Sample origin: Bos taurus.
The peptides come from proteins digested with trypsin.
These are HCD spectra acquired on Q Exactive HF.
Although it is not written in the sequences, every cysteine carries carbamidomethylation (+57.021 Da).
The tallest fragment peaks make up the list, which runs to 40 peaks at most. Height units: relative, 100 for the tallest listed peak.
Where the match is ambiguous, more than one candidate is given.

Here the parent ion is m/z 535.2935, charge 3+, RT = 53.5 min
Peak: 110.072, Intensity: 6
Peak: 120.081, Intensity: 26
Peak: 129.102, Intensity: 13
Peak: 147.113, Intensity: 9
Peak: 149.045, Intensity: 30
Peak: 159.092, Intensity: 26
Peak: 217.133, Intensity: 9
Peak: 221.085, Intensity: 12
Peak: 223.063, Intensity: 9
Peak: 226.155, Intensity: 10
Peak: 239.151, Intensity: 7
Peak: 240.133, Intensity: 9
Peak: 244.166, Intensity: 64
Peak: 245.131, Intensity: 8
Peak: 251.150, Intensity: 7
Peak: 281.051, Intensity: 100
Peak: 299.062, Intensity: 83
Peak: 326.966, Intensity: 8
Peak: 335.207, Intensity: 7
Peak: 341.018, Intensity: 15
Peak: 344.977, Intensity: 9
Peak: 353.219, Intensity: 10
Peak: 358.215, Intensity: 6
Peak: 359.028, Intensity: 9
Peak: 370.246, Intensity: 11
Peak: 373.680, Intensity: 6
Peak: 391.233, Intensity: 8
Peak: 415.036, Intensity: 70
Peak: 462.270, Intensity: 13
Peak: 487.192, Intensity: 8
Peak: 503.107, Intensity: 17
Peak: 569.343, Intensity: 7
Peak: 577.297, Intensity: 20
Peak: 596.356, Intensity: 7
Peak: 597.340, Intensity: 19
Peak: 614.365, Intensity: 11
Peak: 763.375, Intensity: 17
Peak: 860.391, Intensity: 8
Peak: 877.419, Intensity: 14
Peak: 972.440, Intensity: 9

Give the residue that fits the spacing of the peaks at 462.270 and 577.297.
It works out to 115.027, which fits aspartate (D) (residue mass 115.027).

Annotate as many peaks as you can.
  244.166 y2
  120.081 b2-H2O^2+
  159.092 W immonium
  577.297 y5
  597.340 b5-NH3
  763.375 y6
  877.419 y7
  129.102 y1-H2O
  462.270 y4
  370.246 b3
  614.365 b5
  226.155 y2-H2O
  353.219 b3-NH3
  147.113 y1
  240.133 b2-NH3
  391.233 y3
  487.192 int(NWDA)
  860.391 y7-NH3
  596.356 b5-H2O
  239.151 b2-H2O
  373.680 y6-NH3^2+

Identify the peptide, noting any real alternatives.
QKLPFLNWDAFPK
How sure: very high
Also possible: none found

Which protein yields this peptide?
Keratinocyte differentiation associated protein (KRTDAP, E1BI48), residues 75 to 87.

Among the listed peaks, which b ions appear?
b3 and b5.

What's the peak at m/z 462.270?
The signal at m/z 462.270 corresponds to y4, namely the last 4 residues (AFPK), charge 1+.

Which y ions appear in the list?
y1, y2, y3, y4, y5, y6 and y7.